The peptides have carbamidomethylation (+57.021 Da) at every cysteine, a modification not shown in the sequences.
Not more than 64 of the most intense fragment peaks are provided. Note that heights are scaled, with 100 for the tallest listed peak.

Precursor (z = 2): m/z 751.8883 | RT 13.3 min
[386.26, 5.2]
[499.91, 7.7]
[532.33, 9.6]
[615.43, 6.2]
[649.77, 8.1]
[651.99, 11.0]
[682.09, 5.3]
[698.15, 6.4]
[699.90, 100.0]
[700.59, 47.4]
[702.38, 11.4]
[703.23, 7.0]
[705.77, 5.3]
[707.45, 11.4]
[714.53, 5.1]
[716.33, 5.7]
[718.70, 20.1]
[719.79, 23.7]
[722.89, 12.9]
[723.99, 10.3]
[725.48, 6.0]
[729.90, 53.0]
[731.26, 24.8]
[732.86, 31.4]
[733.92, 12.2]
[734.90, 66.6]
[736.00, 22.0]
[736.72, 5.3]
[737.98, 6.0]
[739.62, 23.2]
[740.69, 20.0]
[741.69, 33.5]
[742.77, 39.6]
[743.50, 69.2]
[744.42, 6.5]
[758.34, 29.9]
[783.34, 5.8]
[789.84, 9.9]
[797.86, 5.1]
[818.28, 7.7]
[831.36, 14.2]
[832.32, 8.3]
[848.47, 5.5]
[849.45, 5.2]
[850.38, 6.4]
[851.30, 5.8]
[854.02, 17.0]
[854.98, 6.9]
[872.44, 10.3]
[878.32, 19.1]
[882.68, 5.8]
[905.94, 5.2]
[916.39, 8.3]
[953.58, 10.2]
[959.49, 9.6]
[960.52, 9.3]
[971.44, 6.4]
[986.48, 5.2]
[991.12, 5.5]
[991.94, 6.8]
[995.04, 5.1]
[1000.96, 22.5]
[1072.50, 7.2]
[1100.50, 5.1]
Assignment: EATELKEAVEQQK, confident
Modified residues: none
Elemental formula: C63H107N17O25
Calculated monoisotopic mass: 1501.7624 Da
Intensity explained: 15%
Protein: Ribosome-binding protein 1 (RRBP1, F7D6P8)
Position in protein: 1023-1035
Species: Equus caballus
Neutral mass: 1501.762 Da
Assignments:
| m/z | ion |
|---|---|
| 532.33 | y4 |
| 702.38 | y6 |
| 831.36 | y7 |
| 959.49 | y8 |
| 651.99 | y11++ |
| 872.44 | b8 |
| 971.44 | b9 |
| 1100.50 | b10 |
| 386.26 | y3-NH3 |
| 783.34 | b7-H2O |
| 953.58 | b9-H2O |
| 742.77 | precursor-H2O++ |
| 832.32 | y7 iso1 |

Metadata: The sample is from Equus caballus. Digestion of the proteins employed trypsin. Acquisition was done on Orbitrap Fusion. The fragment scans are low resolution (about ±0.5 m/z).